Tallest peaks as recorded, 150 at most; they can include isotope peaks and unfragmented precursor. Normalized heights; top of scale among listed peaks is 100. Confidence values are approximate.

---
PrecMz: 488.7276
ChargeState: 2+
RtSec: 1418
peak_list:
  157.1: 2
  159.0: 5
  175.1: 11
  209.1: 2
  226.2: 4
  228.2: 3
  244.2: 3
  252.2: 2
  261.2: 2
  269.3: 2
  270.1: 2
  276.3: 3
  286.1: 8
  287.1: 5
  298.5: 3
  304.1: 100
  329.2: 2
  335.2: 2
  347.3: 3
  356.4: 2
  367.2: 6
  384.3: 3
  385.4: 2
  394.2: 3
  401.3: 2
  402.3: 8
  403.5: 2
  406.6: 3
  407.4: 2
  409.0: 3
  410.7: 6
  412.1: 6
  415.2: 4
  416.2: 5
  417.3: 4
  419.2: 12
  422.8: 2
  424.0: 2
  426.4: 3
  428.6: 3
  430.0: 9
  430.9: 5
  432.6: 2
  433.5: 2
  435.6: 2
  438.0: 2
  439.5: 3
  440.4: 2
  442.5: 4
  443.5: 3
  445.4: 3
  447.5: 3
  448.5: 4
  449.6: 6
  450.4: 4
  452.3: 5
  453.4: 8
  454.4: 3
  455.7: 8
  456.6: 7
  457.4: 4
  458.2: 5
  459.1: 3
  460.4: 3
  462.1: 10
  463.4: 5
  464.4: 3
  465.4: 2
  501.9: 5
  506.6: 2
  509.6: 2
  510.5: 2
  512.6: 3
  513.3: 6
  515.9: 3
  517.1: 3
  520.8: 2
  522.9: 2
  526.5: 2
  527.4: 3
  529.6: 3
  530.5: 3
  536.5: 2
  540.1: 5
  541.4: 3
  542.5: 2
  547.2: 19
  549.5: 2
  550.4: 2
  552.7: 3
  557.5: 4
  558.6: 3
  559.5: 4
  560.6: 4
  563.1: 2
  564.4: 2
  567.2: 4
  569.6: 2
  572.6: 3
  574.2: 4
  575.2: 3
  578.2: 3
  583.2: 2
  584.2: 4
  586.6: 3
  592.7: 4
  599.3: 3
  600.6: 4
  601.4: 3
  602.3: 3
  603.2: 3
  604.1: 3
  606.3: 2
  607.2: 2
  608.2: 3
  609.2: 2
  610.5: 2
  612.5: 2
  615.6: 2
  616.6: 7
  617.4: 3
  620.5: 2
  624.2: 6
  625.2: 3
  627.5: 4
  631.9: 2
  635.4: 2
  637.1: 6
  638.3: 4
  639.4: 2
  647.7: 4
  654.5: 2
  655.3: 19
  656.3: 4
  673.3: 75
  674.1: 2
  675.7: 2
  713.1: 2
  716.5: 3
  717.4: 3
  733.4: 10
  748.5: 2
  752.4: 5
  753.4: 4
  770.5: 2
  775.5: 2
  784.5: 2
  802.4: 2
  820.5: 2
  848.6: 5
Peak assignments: imm. W 159.0; y(1) 175.1; b(2) 244.2; y(2) 304.1; y(3) 419.2; b(3) 430.0; y(4) 547.2; b(5)-H2O 655.3; b(5) 673.3; b(5) isotope 674.1; y(5) 733.4
Ranked matches: {"(fo)-QSWKDER": "85%", "something unlisted": "15%"}
Mods: formylation on the N-terminus; Molecular formula: C41H61N13O15; Theoretical neutral mass: 975.4410 Da; Precursor mass error: -0.4 ppm; Matched intensity: 36%; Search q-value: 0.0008; Order not shown by the fragments: Q1-S2

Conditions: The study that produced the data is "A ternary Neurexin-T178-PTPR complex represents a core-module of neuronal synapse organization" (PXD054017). Species in the dataset: Mus musculus and Rattus norvegicus. Conditions of this sample: material: brain membrane fraction; treatment: affinity purification with anti-GBRG2; method: Orbitrap Elite, CID top10. Protease for the digest: trypsin. Fragment tolerance: 0.5 m/z.